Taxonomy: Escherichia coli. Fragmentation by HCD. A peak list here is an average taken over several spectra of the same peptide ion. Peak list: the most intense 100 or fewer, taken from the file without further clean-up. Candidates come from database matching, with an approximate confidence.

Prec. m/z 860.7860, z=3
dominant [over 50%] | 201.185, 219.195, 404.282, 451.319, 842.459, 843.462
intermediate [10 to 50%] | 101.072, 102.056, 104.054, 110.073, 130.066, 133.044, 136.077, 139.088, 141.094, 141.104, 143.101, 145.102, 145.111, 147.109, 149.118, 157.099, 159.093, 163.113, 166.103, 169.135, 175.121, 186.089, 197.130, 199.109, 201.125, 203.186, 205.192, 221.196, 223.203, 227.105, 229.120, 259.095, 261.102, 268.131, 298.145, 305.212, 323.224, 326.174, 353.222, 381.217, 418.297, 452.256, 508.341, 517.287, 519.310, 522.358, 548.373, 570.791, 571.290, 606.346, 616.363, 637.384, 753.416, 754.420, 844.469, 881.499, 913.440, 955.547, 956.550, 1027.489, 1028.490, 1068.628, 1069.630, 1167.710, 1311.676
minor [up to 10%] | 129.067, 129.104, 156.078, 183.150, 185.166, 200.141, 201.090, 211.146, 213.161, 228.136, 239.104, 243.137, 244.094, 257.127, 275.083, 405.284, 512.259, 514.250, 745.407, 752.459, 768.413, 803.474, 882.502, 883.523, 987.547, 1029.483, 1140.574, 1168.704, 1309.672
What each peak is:
ion	m/z
y7	842.459
b1	404.282
y7 M+1	843.462
b6	1027.489
whole tag	305.212
y8	955.547
y9	1068.628
b6 M+1	1028.490
b2	519.310
Imm-W	159.093
PEV internal	326.174
b4	753.416
y1	175.121
y9 M+1	1069.630
y8 M+1	956.550
y5	616.363
b3	606.346
b5	913.440
Imm-E	102.056
Imm-C(cam)	133.044
y7 M+2	844.469
y4	517.287
y10	1167.710
b4 M+1	754.420
b6 M+2	1029.483
b1 M+1	405.284
y10 M+1	1168.704
y6	745.407
b7	1140.574
PEVW internal	512.259
ID: [+304.2054]-VN[+0.9840]SFC[+57.0215]NIDSAVLLPEVWVGR
Posterior probability: 99%
Mods: an iTRAQ 8-plex tag on the N-terminus, deamidation on N2 and carbamidomethylation on C5
Calculated mass: 2579.3361 Da
Share of listed intensity explained: 39%
Cleavages seen: 15 of 19
Species: Escherichia coli
Order taken from the database: D8-A10, W17-G19